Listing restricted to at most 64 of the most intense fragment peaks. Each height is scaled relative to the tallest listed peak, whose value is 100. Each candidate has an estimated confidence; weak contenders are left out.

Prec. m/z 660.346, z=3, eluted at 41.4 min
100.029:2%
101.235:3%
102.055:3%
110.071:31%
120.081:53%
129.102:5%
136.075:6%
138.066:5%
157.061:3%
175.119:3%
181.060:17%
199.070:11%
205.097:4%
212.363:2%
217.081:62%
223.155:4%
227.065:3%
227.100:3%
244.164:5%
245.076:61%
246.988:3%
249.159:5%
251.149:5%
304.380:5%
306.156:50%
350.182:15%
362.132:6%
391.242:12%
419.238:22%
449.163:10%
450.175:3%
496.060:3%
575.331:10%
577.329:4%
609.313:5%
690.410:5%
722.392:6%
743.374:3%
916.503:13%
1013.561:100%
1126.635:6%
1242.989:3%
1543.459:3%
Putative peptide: DEFGVPAHIPPELSTTIR - 90%
Mods: none
Formula: C89H139N23O28
Monoisotopic mass: 1978.0160 Da
Share of listed intensity explained: 76%
Bond coverage: 8 of 17
Order taken from the database: D1-E2, F3-G4, V5-H8, P11-E12, S14-I17
Matched peaks: imm(E) (102.055); imm(H) (110.071); imm(F) (120.081); y1 (175.119); int FG (205.097); a2 (217.081); int HI-CO (223.155); b2-H2O (227.065); int PE (227.100); b2 (245.076); int HI (251.149); int PAH (306.156); int PAHI (419.238); b4 (449.163); y5 (577.329); y6 (690.410); y8 (916.503); y9 (1013.561); y10 (1126.635)

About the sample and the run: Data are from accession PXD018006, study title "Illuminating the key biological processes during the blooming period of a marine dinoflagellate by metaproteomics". Organism of origin: Prorocentrum donghaiense. Experimental condition: material: cells (field phytoplankton); setting: coastal sea, dinoflagellate bloom area; extract: tryptic peptides, high-pH reversed-phase fraction. Enzymatic digestion was performed using trypsin. Acquisition details: instrument Q Exactive HF, fragmentation HCD.